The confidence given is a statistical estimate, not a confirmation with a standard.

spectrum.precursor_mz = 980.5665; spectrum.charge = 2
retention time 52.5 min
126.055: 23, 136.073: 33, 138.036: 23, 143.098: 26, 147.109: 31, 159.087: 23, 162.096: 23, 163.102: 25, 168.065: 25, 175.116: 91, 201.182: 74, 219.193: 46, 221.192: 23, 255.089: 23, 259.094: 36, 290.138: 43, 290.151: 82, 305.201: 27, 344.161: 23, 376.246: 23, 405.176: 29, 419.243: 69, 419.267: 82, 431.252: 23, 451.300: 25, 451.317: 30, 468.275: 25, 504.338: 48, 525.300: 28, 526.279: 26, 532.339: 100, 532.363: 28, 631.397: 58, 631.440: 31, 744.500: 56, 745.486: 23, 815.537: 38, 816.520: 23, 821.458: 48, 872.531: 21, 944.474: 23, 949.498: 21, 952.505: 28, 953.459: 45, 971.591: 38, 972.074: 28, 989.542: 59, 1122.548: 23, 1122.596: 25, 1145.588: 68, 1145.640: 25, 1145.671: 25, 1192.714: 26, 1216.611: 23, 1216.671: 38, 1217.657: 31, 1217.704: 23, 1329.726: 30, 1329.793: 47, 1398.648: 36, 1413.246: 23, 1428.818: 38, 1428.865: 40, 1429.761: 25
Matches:
1. [iTRAQ8plex]-NIVLAGVGSLTLIDDR - 0.99
Elemental formula: C79[13C]7H150N23[15N]O27
Precursor mass error: -6.3 ppm
Cleavages seen: 10 of 15
Labelled peaks:
126.055: 23 (unassigned), 136.073: 33 (unassigned), 138.036: 23 (unassigned), 143.098: 26 (unassigned), 147.109: 31 (unassigned), 159.087: 23 (unassigned), 162.096: 23 (unassigned), 163.102: 25 (unassigned), 168.065: 25 (unassigned), 175.116: 91 (y1), 201.182: 74 (unassigned), 219.193: 46 (unassigned), 221.192: 23 (unassigned), 255.089: 23 (unassigned), 259.094: 36 (unassigned), 290.138: 43 (unassigned), 290.151: 82 (y2), 305.201: 27 (unassigned), 344.161: 23 (unassigned), 376.246: 23 (unassigned), 405.176: 29 (y3), 419.243: 69 (unassigned), 419.267: 82 (b1), 431.252: 23 (unassigned), 451.300: 25 (unassigned), 451.317: 30 (unassigned), 468.275: 25 (unassigned), 504.338: 48 (a2), 525.300: 28 (unassigned), 526.279: 26 (unassigned), 532.339: 100 (b2), 532.363: 28 (unassigned), 631.397: 58 (b3), 631.440: 31 (unassigned), 744.500: 56 (b4), 745.486: 23 (unassigned), 815.537: 38 (b5), 816.520: 23 (unassigned), 821.458: 48 (unassigned), 872.531: 21 (unassigned), 944.474: 23 (unassigned), 949.498: 21 (unassigned), 952.505: 28 (unassigned), 953.459: 45 (unassigned), 971.591: 38 (precursor-H2O^2+), 972.074: 28 (precursor-NH3^2+), 989.542: 59 (y9), 1122.548: 23 (unassigned), 1122.596: 25 (unassigned), 1145.588: 68 (unassigned), 1145.640: 25 (y11), 1145.671: 25 (unassigned), 1192.714: 26 (unassigned), 1216.611: 23 (unassigned), 1216.671: 38 (y12), 1217.657: 31 (unassigned), 1217.704: 23 (unassigned), 1329.726: 30 (y13), 1329.793: 47 (b11), 1398.648: 36 (unassigned), 1413.246: 23 (unassigned), 1428.818: 38 (y14), 1428.865: 40 (unassigned), 1429.761: 25 (unassigned)

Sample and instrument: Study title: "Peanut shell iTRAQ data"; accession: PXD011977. Sample origin: Arachis hypogaea. Conditions of this sample: run type: fraction series; material: shell; extract: high-pH reversed-phase peptide fraction; itraq channels: mixed treatment conditions. Protein cleavage by trypsin. The experiment used TripleTOF 5600 as its mass spectrometer.